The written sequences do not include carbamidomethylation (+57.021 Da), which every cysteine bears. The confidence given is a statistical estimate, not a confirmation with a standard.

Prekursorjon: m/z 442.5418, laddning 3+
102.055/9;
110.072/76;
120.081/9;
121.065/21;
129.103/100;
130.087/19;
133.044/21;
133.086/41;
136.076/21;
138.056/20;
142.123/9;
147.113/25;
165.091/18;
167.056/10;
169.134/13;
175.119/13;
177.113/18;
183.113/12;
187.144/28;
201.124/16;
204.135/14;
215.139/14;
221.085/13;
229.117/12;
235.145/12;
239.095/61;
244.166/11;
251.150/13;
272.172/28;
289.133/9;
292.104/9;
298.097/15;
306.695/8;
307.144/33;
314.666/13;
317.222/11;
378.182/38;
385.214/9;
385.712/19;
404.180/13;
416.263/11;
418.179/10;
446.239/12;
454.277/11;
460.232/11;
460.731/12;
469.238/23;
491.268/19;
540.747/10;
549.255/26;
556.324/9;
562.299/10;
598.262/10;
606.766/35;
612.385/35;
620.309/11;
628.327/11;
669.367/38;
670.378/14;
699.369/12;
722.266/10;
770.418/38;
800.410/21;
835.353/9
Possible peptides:
* LDCHTAHIACK (0.99)
Calculated monoisotopic mass: 1324.6016 Da | Error: +1.5 ppm | Explained intensity: 44% | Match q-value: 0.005 | Neutral mass: 1324.604 Da | Peptide ends: one end was not made by the enzyme
Ion assignments:
147.113 → y1 +K
307.144 → y2 +C
378.182 → y3 +A
491.268 → y4 +I
628.327 → y5 +H
314.666 → y5²⁺
699.369 → y6 +A
800.410 → y7 +T
469.238 → y8²⁺ +H
549.255 → y9²⁺ +C
606.766 → y10²⁺ +D
229.117 → b2 +LD
835.353 → b7
418.179 → b7²⁺
129.103 → y1-H2O
130.087 → y1-NH3
289.133 → y2-H2O
460.232 → y8-H2O²⁺
460.731 → y8-NH3²⁺
540.747 → y9-NH3²⁺
201.124 → a2
110.072 → Imm-H
133.044 → Imm-C(cam)

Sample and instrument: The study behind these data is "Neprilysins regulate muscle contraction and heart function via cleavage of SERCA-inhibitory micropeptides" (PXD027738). Origin (species): Drosophila melanogaster. Recorded for this sample: material: third instar larvae; genotype: mef2-Gal4 > UAS-Nep4A::roGFP (muscle overexpression of GFP-tagged Nep4); treatment: bait: Nep4A::roGFP; extract: anti-GFP pull-down, on-bead tryptic digest. Protease used: trypsin. Instrument: Q Exactive.